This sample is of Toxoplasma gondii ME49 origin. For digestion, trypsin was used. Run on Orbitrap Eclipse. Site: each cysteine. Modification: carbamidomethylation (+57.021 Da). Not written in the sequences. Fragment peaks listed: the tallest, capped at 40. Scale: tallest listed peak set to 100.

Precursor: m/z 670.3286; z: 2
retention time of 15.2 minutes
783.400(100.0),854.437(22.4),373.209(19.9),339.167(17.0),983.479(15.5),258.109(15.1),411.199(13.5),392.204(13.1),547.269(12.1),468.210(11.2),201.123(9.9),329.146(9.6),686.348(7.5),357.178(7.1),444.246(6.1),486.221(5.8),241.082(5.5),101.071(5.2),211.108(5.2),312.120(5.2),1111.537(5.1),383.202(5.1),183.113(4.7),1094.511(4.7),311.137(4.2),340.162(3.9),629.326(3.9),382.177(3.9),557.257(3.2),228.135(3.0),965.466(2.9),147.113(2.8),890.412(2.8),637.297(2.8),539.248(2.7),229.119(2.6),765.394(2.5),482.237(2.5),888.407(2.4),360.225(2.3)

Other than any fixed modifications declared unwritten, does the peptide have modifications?
No, none to report.

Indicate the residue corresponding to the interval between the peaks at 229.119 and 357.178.
The gap is 128.059, which matches glutamine (Q), residue mass 128.059.

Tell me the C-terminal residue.
K, that is, lysine.

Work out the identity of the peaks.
[(147.113, "y1"), (373.209, "y3"), (444.246, "y4"), (629.326, "y7"), (686.348, "y8"), (783.400, "y9"), (392.204, "y9^2"), (854.437, "y10"), (983.479, "y11"), (1111.537, "y12"), (229.119, "b2"), (357.178, "b3"), (486.221, "b4"), (557.257, "b5"), (765.394, "y9-H2O"), (383.202, "y9-H2O^2"), (965.466, "y11-H2O"), (1094.511, "y12-NH3"), (547.269, "y12-H2O^2"), (211.108, "b2-H2O"), (339.167, "b3-H2O"), (468.210, "b4-H2O"), (539.248, "b5-H2O"), (201.123, "a2"), (228.135, "int VQ"), (258.109, "int QE"), (311.137, "int QEA-H2O"), (329.146, "int QEA"), (340.162, "int PGGGA"), (411.199, "int PGGGAA"), (101.071, "immonium Q")]

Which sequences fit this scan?
- EVQEAPGGGAAPEK: 99%

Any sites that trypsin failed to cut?
No.